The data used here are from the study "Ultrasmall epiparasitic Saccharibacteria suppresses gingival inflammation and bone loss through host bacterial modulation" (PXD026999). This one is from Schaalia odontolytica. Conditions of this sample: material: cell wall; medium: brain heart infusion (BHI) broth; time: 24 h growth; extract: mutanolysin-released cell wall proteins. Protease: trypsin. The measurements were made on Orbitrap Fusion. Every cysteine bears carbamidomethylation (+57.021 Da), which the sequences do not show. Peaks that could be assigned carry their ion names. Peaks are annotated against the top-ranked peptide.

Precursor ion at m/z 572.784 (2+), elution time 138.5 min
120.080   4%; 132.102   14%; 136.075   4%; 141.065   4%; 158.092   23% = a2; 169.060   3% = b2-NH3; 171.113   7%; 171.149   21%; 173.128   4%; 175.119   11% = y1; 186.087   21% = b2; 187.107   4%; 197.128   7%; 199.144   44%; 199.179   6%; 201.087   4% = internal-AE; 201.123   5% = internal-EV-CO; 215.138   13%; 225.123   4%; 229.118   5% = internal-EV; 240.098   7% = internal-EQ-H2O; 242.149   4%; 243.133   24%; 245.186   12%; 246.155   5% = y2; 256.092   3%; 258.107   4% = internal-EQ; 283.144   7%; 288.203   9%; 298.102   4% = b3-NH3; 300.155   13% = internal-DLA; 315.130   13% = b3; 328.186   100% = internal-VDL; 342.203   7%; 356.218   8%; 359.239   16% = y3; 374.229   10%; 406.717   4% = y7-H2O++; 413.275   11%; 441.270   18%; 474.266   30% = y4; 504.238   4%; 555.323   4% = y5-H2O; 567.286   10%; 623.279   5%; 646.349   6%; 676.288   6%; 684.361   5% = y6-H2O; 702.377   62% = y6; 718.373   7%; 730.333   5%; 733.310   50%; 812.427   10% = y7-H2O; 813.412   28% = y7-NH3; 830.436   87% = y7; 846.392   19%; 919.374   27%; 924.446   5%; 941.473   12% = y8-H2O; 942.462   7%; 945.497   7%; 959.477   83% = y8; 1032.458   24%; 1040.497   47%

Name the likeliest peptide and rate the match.
NAEQEVDLAR (confidence 99%)

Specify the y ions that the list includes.
y1, y2, y3, y4, y6, y7 and y8.